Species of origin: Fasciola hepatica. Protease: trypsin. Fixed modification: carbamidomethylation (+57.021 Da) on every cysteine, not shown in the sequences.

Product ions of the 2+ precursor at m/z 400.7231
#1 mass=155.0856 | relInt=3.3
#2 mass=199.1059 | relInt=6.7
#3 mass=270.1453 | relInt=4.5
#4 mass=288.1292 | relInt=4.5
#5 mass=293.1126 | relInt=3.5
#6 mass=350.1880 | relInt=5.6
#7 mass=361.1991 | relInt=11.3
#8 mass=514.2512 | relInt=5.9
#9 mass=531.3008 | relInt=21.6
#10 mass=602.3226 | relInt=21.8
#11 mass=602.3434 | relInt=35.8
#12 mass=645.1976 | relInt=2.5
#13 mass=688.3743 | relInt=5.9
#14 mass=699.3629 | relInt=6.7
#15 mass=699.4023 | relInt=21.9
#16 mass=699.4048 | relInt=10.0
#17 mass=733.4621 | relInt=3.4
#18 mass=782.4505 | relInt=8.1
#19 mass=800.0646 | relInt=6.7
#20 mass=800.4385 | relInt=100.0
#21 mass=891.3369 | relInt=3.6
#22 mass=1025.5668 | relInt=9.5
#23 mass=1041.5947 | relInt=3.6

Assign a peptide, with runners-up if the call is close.
1) TPAGIWR - 98%

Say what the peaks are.
361.1991 -> y2, 531.3008 -> y4, 602.3434 -> y5, 699.4023 -> y6, 199.1059 -> b2, 270.1453 -> b3, 800.4385 -> parent

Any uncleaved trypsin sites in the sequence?
None were missed.

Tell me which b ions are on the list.
b2 and b3.

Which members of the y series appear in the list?
y2, y4, y5 and y6.

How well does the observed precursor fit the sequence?
The calculated value is m/z 400.7243, and the resulting error is -3.0 ppm.